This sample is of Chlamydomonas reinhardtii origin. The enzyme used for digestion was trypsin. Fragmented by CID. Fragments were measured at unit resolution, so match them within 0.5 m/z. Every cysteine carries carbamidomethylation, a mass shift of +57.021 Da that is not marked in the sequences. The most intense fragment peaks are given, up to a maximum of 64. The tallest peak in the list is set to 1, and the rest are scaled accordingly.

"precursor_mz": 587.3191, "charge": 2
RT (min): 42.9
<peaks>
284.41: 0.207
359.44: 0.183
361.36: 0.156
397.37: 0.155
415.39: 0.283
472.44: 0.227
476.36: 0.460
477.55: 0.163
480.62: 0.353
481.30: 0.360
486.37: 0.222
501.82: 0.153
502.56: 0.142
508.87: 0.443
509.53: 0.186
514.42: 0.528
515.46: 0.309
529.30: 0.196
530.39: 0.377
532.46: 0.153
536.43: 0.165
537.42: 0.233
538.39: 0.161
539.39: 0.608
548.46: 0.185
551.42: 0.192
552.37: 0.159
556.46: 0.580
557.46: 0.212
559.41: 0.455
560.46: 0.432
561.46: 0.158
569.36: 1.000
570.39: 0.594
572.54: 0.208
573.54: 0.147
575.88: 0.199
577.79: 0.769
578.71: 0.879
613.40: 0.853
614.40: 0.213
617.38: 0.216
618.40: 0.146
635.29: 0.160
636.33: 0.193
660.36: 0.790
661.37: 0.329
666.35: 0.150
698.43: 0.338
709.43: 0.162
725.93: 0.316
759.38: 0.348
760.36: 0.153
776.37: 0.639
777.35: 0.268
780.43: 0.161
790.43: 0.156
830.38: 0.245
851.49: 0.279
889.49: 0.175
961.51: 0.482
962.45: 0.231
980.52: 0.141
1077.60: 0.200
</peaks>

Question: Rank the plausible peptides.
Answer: VIMAVALDDAR
How sure: 0.99

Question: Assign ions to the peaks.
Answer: 361.36 = y3, 397.37 = b4-18, 415.39 = b4, 476.36 = y4, 477.55 = y4 M+1, 481.30 = y9^2+, 514.42 = b5, 578.71 = p-18^2+, 660.36 = y6, 661.37 = y6 M+1, 698.43 = b7, 759.38 = y7, 760.36 = y7 M+1, 830.38 = y8, 961.51 = y9, 962.45 = y9 M+1

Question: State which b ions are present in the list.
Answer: b4, b5 and b7.

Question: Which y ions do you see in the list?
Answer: y3, y4, y6, y7, y8 and y9.

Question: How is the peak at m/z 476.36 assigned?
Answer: The signal at m/z 476.36 is annotated y4: the last 4 residues (DDAR), charge 1+.

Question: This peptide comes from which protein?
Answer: Ribosome production factor 2 homolog (CHLRE_03g197000v5, A8IWU0), residues 197 to 207.